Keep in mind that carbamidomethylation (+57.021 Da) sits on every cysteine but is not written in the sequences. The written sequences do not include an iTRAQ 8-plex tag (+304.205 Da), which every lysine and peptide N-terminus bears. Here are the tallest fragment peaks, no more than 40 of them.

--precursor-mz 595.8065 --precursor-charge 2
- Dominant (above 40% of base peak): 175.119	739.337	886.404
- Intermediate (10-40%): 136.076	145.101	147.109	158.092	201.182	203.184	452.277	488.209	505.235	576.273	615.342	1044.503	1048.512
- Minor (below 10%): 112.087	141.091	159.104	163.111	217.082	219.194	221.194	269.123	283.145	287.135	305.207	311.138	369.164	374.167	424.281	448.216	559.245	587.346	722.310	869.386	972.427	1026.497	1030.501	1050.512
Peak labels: y1 175.119, y7 739.337, y6 576.273, b1 452.277, y5 505.235, imm(Y) 136.076, y1-NH3 158.092, b2 615.342, y5-NH3 488.209, a1 424.281, imm(R-NH3) 112.087, y3-NH3 374.167, y7-NH3 722.310, y6-NH3 559.245, a2 587.346, y2-NH3 287.135, internal SE 217.082, y4 448.216
Match: FYAGGSER [99%]
Modifications: only the fixed ones
Calculated monoisotopic mass: 1189.6034 Da
Observed mass: 1189.598 Da
Order not fixed by the main ion series: G5-E7

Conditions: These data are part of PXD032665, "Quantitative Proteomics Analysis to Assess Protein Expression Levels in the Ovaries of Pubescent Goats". The sample material stems from Capra hircus. Sample conditions: strain: Anhui white goat; material: ovary; itraq mix: prepubertal and pubertal ovaries. Digestion of the proteins employed trypsin. Measured on Q Exactive HF.